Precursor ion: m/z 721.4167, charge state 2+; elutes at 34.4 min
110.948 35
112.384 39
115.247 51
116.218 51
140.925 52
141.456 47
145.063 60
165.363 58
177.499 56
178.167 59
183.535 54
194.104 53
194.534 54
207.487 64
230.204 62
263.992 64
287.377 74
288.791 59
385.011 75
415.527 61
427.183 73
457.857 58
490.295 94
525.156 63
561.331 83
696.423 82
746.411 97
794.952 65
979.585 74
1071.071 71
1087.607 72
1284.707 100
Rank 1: [+304.2071]-NAANASASK[+304.2071]
Chance of being right: 90%
Modified residues: a TMTpro tag on the N-terminus and a TMTpro tag on K9 | Molecular formula: C48[13C]14H106N14[15N]4O20 | Mass error: +0.5 ppm | Bond coverage: 3 of 8 | Protein: Microtubule-associated protein 1B (Map1b, P14873) | Position in protein: 2318-2326 | Protein's organism: Mus musculus | Neutral mass: 1440.819 Da | Stretches of unproven order: N1-A2, N4-A5, S6-K9
Peak assignments:
110.948 35 ?
112.384 39 ?
115.247 51 ?
116.218 51 ?
140.925 52 ?
141.456 47 ?
145.063 60 ?
165.363 58 ?
177.499 56 ?
178.167 59 ?
183.535 54 ?
194.104 53 ?
194.534 54 ?
207.487 64 ?
230.204 62 ?
263.992 64 ?
287.377 74 ?
288.791 59 ?
385.011 75 ?
415.527 61 ?
427.183 73 ?
457.857 58 ?
490.295 94 b2
525.156 63 ?
561.331 83 b3
696.423 82 y4
746.411 97 b5
794.952 65 ?
979.585 74 ?
1071.071 71 ?
1087.607 72 ?
1284.707 100 ?

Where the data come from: Species sampled: Mus musculus. Sample conditions: strain: Ts65Dn x B6C3F1 offspring; material: cerebral cortex synaptic fraction; extract: Triton-insoluble synaptic fraction. The sample was digested using trypsin. Spectrometer: Orbitrap Fusion.